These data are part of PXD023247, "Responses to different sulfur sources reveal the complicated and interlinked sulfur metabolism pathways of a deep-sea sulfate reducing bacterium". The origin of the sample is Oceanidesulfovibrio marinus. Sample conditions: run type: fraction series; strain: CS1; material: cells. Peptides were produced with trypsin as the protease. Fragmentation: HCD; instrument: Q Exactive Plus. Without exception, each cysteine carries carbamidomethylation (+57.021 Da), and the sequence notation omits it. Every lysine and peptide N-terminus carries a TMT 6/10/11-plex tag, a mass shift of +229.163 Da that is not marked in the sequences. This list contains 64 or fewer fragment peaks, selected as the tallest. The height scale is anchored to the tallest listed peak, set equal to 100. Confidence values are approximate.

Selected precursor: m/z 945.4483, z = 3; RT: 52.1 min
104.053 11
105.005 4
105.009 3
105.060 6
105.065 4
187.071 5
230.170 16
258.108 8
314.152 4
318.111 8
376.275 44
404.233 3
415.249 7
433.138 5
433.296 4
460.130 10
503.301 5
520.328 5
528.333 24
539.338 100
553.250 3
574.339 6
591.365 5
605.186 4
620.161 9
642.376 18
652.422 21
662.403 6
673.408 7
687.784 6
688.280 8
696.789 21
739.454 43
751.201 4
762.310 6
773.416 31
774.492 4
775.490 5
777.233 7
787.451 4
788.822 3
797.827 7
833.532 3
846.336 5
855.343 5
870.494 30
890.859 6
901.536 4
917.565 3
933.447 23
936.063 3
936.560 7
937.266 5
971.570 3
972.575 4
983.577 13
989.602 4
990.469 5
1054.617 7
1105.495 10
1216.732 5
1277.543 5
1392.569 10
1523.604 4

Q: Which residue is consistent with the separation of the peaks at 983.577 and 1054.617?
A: A residue mass of 71.037, that of alanine (A), matches the observed gap of 71.040.

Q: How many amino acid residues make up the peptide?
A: Peptide length = 22 residues.

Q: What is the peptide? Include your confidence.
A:
#1 GQINMCGDGDDMADAALMSIYK: 99%

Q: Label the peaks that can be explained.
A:
m/z 104.053: imm. M
m/z 187.071: int(AD)
m/z 230.170: tag ion
m/z 258.108: int(ADA)
m/z 318.111: int(DMA)
m/z 376.275: y1
m/z 415.249: b2
m/z 433.138: int(DDMA)
m/z 528.333: b3
m/z 539.338: y2
m/z 642.376: b4
m/z 652.422: y3
m/z 739.454: y4
m/z 773.416: b5
m/z 870.494: y5
m/z 933.447: b6
m/z 983.577: y6
m/z 990.469: b7
m/z 1054.617: y7
m/z 1105.495: b8
m/z 1277.543: b10
m/z 1392.569: b11
m/z 1523.604: b12
Likely co-fragmented peptide: SSVAVNLAAALAASGK/2 at m/z 944.57, with b2 404.233, y2 433.296, b3 503.301, y3 520.328, b4 574.339, y4 591.365, y5 662.403, b5 673.408, y6 775.490, b6 787.451, y8 917.565, b8 971.570